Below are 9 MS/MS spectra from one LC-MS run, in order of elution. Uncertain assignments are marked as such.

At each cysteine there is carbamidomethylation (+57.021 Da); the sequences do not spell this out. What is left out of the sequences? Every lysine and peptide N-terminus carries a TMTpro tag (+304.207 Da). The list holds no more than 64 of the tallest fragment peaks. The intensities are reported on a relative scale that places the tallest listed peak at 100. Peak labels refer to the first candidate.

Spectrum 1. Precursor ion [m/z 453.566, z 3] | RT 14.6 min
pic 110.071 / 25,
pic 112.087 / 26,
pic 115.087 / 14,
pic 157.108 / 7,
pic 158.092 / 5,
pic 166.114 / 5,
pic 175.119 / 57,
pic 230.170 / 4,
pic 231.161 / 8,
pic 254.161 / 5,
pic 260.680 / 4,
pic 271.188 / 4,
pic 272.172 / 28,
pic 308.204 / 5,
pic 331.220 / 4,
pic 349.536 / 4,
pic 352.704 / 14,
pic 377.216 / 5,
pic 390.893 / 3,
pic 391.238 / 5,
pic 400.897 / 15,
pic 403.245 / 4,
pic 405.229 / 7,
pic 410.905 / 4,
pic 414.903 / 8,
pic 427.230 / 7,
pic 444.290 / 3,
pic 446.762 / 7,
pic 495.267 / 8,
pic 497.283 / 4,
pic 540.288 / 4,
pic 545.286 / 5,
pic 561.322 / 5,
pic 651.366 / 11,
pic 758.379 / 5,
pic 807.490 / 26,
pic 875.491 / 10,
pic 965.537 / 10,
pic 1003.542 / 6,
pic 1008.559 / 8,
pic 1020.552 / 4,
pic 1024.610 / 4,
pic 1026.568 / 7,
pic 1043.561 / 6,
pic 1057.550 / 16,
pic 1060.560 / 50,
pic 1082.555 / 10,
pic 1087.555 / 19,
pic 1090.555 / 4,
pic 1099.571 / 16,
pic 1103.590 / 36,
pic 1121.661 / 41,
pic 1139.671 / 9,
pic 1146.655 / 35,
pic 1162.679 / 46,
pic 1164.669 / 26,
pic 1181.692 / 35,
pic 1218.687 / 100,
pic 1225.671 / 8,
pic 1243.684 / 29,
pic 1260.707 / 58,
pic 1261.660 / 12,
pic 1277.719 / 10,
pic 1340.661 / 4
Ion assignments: 175.119 (y1); 112.087 (imm R-17); 352.704 (b4-98^2+); 231.161 (b1^2+); 157.108 (y1-18); 166.114 (y2^2+); 158.092 (y1-17); 540.288 (y4-17); 331.220 (y2)
Candidate sequences:
1. RSSS(ph)PERR 45%
2. RS(ph)SSPERR 30%
3. RSS(ph)SPERR 15%
These differ only in where the modification sits.

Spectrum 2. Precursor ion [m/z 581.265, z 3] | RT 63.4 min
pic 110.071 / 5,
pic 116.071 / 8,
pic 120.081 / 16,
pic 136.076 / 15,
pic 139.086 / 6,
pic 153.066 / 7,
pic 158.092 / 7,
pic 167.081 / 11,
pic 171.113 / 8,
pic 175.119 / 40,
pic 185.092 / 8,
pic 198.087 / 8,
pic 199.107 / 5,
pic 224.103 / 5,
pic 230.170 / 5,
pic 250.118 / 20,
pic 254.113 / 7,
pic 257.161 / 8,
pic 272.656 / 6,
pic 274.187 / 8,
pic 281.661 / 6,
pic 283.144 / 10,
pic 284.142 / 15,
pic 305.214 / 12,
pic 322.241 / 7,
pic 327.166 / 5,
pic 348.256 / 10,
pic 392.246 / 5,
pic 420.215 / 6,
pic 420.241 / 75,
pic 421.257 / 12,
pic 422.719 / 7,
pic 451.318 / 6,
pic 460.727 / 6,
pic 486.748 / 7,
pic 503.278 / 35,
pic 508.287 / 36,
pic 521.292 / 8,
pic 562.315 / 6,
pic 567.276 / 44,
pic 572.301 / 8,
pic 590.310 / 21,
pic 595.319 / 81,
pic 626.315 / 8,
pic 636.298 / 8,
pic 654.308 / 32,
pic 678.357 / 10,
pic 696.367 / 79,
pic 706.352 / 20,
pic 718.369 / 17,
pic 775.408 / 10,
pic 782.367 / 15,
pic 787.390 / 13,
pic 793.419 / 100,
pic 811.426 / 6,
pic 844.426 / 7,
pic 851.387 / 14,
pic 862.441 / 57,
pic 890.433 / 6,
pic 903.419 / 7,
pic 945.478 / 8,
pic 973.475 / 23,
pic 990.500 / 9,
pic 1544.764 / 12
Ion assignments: 793.419 (y7); 595.319 (y5); 696.367 (y6); 420.241 (b1); 862.441 (y8-98); 567.276 (b2); 175.119 (y1); 508.287 (y4); 503.278 (b2-64); 654.308 (b3); 590.310 (b3-64); 718.369 (b4-64); 120.081 (imm F); 782.367 (b4); 851.387 (b5-98); 421.257 (y3); 305.214 (intact tag); 775.408 (y7-18); 678.357 (y6-18); 990.500 (y9-98); 626.315 (a3); 636.298 (b3-18); 274.187 (y2); 171.113 (internal PT-28); 257.161 (y2-17); 158.092 (y1-17); 392.246 (a1); 199.107 (internal PT)
Candidate sequences:
1. DM(ox)SQS(ph)PTSSFVR 99%

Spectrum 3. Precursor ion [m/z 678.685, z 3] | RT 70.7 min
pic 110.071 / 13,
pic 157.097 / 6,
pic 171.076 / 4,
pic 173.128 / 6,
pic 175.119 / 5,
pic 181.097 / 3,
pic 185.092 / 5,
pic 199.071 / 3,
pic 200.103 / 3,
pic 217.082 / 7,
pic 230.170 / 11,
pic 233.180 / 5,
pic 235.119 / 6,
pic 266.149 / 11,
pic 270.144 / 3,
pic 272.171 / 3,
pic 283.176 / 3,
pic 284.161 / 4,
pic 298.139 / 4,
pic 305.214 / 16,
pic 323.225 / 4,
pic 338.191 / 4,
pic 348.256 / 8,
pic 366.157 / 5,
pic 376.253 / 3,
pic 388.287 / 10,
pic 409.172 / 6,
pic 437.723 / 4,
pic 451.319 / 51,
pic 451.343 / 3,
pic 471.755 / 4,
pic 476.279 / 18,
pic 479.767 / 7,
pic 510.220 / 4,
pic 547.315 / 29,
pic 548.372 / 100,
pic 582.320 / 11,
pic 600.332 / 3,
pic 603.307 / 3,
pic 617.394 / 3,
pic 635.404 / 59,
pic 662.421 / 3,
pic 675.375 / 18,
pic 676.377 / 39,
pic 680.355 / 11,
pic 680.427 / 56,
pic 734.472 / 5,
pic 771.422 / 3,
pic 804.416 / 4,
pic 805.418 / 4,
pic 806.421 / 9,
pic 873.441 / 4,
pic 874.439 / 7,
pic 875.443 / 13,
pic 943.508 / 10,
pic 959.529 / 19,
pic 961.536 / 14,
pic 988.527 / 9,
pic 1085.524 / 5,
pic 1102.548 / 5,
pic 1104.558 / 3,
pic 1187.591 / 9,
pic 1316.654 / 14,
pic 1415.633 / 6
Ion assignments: 548.372 (y2); 635.404 (y3); 451.319 (y1); 547.315 (b3); 476.279 (b2); 675.375 (b4); 305.214 (intact tag); 266.149 (internal VSP-18); 734.472 (y4); 873.441 (b6-98); 804.416 (b5); 284.161 (internal VSP); 617.394 (y3-18)
Candidate sequences:
1. GNAQES(ph)LDTVSPK 90%
2. GNAQESLDT(ph)VSPK 5%
These differ only in where the modification sits.

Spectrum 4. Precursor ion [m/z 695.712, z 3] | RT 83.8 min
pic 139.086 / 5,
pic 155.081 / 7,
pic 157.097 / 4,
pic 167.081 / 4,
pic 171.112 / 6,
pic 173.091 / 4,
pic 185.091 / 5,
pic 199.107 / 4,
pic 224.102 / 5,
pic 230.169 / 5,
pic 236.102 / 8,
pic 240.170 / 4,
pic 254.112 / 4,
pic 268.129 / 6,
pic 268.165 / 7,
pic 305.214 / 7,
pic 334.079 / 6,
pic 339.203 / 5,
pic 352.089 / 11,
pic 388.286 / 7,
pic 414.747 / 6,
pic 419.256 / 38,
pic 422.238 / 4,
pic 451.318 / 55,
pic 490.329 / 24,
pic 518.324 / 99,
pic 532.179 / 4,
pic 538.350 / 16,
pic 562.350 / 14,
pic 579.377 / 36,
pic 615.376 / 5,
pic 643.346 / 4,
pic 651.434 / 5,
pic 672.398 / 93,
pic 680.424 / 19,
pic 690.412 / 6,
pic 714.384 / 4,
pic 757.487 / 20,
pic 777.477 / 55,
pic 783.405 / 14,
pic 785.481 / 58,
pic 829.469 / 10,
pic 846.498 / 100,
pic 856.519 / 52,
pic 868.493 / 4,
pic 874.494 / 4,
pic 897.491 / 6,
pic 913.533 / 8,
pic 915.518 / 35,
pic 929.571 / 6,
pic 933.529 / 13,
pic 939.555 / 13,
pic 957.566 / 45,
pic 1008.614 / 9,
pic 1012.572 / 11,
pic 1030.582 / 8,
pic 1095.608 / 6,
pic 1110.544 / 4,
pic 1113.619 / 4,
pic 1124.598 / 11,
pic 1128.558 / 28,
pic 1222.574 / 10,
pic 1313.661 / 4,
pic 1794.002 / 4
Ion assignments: 846.498 (y5-98); 518.324 (b2); 672.398 (b4); 785.481 (b5); 777.477 (y4); 451.318 (y1); 856.519 (b6); 957.566 (b7); 419.256 (b1); 579.377 (y2); 1128.558 (y7); 490.329 (a2); 757.487 (a5); 680.424 (y3); 562.350 (y2-17); 933.529 (y6-98); 939.555 (b7-18); 352.089 (internal PSS(ph)); 1030.582 (y7-98); 305.214 (intact tag); 155.081 (internal PG); 268.165 (internal PGL); 171.112 (internal GL); 929.571 (a7); 334.079 (internal PSS(ph)-18); 339.203 (internal PGLA); 615.376 (b3); 185.091 (internal PS); 199.107 (internal TP); 1110.544 (y7-18); 173.091 (internal AT); 167.081 (internal PS-18); 157.097 (internal PS-28)
Candidate sequences:
1. NVPGLATPSS(ph)PTQK 98%

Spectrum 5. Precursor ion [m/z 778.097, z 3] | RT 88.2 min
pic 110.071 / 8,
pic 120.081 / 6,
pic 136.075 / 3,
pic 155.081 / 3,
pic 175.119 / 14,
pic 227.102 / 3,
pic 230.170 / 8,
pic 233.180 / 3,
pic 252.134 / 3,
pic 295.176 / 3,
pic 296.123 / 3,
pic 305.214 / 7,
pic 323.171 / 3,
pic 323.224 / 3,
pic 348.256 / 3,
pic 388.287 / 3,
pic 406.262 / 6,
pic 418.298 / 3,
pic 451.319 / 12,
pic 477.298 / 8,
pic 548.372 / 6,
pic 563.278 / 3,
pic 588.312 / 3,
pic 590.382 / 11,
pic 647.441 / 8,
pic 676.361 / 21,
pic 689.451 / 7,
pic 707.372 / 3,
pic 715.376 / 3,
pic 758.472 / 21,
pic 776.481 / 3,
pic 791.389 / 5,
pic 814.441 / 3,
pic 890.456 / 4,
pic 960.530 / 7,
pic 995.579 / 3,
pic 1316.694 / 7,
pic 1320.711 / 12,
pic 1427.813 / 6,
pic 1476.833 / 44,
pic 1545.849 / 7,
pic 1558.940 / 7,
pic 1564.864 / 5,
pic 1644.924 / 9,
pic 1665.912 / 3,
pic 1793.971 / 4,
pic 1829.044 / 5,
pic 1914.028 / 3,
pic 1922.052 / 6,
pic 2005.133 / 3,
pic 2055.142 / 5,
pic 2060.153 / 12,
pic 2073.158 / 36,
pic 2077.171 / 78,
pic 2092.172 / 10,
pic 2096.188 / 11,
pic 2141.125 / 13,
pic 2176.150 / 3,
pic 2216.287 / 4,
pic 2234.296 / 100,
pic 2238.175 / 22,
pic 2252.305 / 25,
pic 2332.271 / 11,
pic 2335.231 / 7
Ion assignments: 1476.833 (y11); 676.361 (y6); 758.472 (b5-98); 175.119 (y1); 2141.125 (b15-17); 2332.271 (precursor); 590.382 (b3); 1644.924 (y13-98); 477.298 (b2); 1558.940 (b10-98); 305.214 (intact tag); 689.451 (b4); 1545.849 (y12-98); 406.262 (b1); 1829.044 (y15-98); 791.389 (y7); 890.456 (y8); 563.278 (y5)
Candidate sequences:
1. TALVS(ph)PGKVDLTASER 99%

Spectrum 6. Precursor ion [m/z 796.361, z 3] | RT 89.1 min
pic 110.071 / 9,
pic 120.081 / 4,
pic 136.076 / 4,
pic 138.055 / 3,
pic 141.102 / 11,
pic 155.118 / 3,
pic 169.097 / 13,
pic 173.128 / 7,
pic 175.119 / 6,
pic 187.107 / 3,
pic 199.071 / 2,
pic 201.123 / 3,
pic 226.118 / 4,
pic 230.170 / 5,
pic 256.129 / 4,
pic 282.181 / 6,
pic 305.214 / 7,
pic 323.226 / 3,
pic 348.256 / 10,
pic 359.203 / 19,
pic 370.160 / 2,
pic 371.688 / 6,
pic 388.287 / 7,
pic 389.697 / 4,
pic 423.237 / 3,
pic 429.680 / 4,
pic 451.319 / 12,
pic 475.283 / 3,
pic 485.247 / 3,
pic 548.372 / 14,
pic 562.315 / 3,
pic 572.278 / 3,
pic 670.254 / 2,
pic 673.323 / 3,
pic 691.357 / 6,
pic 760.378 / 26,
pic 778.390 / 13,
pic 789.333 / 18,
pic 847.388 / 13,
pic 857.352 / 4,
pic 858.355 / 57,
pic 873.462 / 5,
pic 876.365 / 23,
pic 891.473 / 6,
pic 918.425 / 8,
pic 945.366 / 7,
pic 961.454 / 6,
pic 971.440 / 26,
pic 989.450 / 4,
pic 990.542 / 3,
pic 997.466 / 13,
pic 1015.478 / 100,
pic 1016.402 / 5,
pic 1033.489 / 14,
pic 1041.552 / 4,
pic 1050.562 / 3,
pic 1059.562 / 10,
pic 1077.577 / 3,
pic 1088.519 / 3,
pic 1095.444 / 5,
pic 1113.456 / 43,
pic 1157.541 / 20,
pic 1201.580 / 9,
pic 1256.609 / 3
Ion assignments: 1015.478 (y11-98); 858.355 (b5-18); 1113.456 (y11); 971.440 (b6-18); 876.365 (b5); 1157.541 (b8-18); 359.203 (y3); 789.333 (b4); 847.388 (y9-98); 169.097 (internal PA); 778.390 (b5-98); 141.102 (internal PA-28); 1201.580 (y13-98); 918.425 (y10-98); 173.128 (internal SI-28); 305.214 (intact tag); 945.366 (y9); 691.357 (b4-98); 891.473 (b6-98); 961.454 (a6); 175.119 (y1); 1095.444 (y11-18); 1016.402 (y10); 989.450 (b6); 256.129 (internal PAS); 673.323 (y7-98); 485.247 (y5-98); 1077.577 (b8-98); 572.278 (y6-98); 1088.519 (b7); 187.107 (internal VS); 1256.609 (b9-18); 990.542 (b7-98); 475.283 (b2-98); 201.123 (internal SI); 562.315 (b3-98); 670.254 (y6)
Candidate sequences:
1. TS(ph)SESIVSVPASSTSGS(ph)PSR 65%
2. TSS(ph)ESIVSVPASSTSGS(ph)PSR 20%
3. T(ph)SSESIVSVPASSTSGS(ph)PSR 10%
These differ only in where the modification sits.

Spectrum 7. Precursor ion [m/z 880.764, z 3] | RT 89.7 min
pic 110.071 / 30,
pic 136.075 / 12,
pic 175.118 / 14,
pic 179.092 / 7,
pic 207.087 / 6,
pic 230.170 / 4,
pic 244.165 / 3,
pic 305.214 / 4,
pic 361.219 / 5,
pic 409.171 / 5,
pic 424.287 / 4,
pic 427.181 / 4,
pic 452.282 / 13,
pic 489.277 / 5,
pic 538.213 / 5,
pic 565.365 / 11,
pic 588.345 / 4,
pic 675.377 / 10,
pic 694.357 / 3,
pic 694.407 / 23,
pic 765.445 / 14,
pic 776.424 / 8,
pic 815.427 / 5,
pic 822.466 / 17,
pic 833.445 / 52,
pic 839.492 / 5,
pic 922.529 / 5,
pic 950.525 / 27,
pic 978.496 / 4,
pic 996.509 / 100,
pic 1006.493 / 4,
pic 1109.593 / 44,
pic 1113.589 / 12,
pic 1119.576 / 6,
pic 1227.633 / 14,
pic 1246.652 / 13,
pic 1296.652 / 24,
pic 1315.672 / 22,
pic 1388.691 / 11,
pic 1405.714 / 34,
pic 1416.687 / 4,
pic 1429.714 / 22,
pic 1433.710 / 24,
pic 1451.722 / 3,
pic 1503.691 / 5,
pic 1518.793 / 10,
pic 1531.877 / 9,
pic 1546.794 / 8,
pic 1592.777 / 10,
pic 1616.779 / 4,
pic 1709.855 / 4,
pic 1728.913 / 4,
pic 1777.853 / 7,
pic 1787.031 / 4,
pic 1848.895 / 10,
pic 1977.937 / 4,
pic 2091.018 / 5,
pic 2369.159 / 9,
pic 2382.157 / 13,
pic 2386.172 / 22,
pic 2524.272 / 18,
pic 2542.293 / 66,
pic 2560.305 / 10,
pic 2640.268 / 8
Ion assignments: 996.509 (y9); 833.445 (y8); 1109.593 (y10); 110.071 (imm H); 950.525 (b6); 1296.652 (b9-98); 1433.710 (b10-98); 694.407 (b3); 1315.672 (y12-98); 1429.714 (y13-98); 822.466 (b5); 765.445 (b4); 175.118 (y1); 1227.633 (b8); 452.282 (b1); 1246.652 (y11); 1113.589 (b7); 136.075 (imm Y); 565.365 (b2); 1592.777 (y14-98); 675.377 (y6); 1848.895 (y17-98); 1546.794 (b11-98); 2640.268 (precursor); 776.424 (y7); 1777.853 (y16-98); 409.171 (internal YGTS); 2091.018 (y19-98); 815.427 (y8-18); 489.277 (y4); 361.219 (y3); 922.529 (a6); 1709.855 (b12-98); 1977.937 (y18-98); 305.214 (intact tag); 978.496 (y9-18); 588.345 (y5); 424.287 (a1)
Candidate sequences:
1. FIEAGQYNS(ph)HLYGTSVQSVR 99%

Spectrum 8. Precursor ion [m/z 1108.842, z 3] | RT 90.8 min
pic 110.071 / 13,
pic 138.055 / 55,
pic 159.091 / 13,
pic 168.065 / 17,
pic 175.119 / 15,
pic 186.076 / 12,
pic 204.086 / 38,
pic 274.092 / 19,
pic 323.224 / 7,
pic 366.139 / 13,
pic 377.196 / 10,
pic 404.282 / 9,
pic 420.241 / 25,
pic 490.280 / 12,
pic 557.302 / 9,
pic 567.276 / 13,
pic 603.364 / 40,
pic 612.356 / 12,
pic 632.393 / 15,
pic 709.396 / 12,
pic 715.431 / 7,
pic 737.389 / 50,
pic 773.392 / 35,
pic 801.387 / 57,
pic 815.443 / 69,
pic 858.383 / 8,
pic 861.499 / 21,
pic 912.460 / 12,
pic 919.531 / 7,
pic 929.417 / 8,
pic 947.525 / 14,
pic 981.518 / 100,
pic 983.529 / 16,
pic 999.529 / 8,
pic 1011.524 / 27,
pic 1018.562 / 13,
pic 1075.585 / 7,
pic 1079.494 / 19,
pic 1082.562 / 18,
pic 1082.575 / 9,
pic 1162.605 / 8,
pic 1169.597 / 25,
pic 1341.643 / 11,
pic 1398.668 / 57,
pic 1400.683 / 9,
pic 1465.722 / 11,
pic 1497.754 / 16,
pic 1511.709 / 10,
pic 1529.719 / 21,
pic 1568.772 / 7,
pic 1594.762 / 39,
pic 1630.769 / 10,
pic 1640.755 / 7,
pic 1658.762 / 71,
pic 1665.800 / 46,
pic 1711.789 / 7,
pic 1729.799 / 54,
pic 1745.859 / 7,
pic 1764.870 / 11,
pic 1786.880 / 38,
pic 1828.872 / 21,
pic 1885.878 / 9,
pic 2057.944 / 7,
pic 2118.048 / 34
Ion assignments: 981.518 (y9-98); 1658.762 (b13); 815.443 (y7); 801.387 (b4); 1398.668 (y14-98); 1729.799 (b14); 737.389 (b4-64); 1665.800 (b14-64); 603.364 (y5); 1594.762 (b13-64); 773.392 (a4); 1011.524 (b6); 420.241 (b1); 1169.597 (y11-98); 1828.872 (b15); 1529.719 (b12); 1079.494 (y9); 1082.562 (b7); 983.529 (a6); 175.119 (y1); 947.525 (b6-64); 1018.562 (b7-64); 567.276 (b2); 110.071 (imm H); 490.280 (y4); 1341.643 (y13-98); 1465.722 (b12-64); 1764.870 (b15-64); 1630.769 (a13); 1511.709 (b12-18); 377.196 (y3); 1885.878 (b16); 1400.683 (b11); 1568.772 (y16-98); 1640.755 (b13-18); 1711.789 (b14-18); 1075.585 (b8-64); 2057.944 (b18)
Candidate sequences:
1. DM(ox)PHPLAGSSSEEAVGGDSTPS(ph)PDLLMAR 95%

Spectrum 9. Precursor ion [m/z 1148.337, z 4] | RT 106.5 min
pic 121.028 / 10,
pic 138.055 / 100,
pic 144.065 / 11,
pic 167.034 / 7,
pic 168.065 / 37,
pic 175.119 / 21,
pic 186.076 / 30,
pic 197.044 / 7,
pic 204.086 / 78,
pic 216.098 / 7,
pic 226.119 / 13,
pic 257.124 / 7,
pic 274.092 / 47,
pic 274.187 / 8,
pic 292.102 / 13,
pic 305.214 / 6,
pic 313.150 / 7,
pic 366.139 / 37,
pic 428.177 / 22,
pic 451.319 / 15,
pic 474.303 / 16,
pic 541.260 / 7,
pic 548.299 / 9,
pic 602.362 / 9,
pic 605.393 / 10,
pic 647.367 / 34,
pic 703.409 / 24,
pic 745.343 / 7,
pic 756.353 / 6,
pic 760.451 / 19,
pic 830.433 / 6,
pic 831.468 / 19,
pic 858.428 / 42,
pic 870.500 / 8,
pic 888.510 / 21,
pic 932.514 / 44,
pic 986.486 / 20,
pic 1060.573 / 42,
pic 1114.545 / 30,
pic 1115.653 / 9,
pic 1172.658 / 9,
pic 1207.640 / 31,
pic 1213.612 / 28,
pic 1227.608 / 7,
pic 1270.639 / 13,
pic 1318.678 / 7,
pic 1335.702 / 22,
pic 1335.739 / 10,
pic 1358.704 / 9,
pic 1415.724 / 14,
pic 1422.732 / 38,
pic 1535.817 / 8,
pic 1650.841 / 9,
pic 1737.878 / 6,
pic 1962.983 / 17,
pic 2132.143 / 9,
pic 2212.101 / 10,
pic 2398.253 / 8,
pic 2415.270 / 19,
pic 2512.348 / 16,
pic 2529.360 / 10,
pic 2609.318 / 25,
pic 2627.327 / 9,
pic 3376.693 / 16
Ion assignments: 932.514 (y8); 1060.573 (y9); 858.428 (b5); 1422.732 (y12); 647.367 (b4-98); 1207.640 (y10); 1114.545 (b7); 1213.612 (b8); 703.409 (y6); 1335.702 (y11); 428.177 (internal PQSD); 888.510 (b6-98); 175.119 (y1); 986.486 (b6); 760.451 (b5-98); 831.468 (y7); 1962.983 (y17); 474.303 (y4); 1270.639 (b9); 226.119 (internal PQ); 2212.101 (b19-18); 602.362 (y5); 1172.658 (b9-98); 2132.143 (b19-98); 1650.841 (y14); 548.299 (b3-98); 274.187 (y2); 1535.817 (y13); 1318.678 (y11-17); 313.150 (internal PQS); 745.343 (b4); 257.124 (internal QQ); 216.098 (internal QS); 541.260 (internal PQSDL); 1737.878 (y15); 830.433 (a5); 305.214 (intact tag)
Candidate sequences:
1. SSS(ph)VIQQVGPPLAQGTHSAPTSLPQSDLSQFQTQTQSLVR 40%
2. SS(ph)SVIQQVGPPLAQGTHSAPTSLPQSDLSQFQTQTQSLVR 35%
3. S(ph)SSVIQQVGPPLAQGTHSAPTSLPQSDLSQFQTQTQSLVR 25%
These differ only in where the modification sits.

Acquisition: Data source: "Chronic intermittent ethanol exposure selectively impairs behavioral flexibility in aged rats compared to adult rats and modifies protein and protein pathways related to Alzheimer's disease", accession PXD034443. This sample is of Rattus norvegicus origin. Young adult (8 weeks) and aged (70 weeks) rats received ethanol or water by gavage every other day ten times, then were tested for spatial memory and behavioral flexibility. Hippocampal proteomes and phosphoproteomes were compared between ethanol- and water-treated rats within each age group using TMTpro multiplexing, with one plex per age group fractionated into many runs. Conditions of this sample: material: hippocampus; time: aged (70 weeks old at start); extract: phosphopeptide enrichment; tmt mix: ethanol gavage and water gavage rats; fraction: 4. Proteins were cut into peptides with trypsin. Instrument used: Q Exactive HF.